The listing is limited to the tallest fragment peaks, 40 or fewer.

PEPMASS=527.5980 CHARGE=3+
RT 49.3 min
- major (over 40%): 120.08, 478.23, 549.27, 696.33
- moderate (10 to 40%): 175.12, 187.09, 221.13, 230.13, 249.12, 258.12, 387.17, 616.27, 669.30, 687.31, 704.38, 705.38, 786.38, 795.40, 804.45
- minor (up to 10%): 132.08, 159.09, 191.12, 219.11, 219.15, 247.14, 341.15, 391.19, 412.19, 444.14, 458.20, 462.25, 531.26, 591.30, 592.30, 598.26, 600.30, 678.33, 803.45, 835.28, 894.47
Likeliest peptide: AWEASAAVVFASTDR 99%
Mods: none; Formula: C70H105N19O23; Calculated monoisotopic mass: 1579.7631 Da; Cleavages seen: 11 of 14; Protein: Short-chain specific acyl-CoA dehydrogenase, mitochondrial (ACADS, P16219)
Peak assignments:
175.12  y1
391.19  y3
478.23  y4
549.27  y5
696.33  y6
795.40  y7
894.47  y8
258.12  b2
387.17  b3
458.20  b4
616.27  b6
687.31  b7
786.38  b8
531.26  y5-H2O
678.33  y6-H2O
598.26  b6-H2O
669.30  b7-H2O
230.13  a2
191.12  int. FA-CO
219.11  int. FA
219.15  int. VF-CO
247.14  int. VF
120.08  Imm-F
159.09  Imm-W

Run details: Sample: Homo sapiens. For these spectra the fragmentation method was HCD.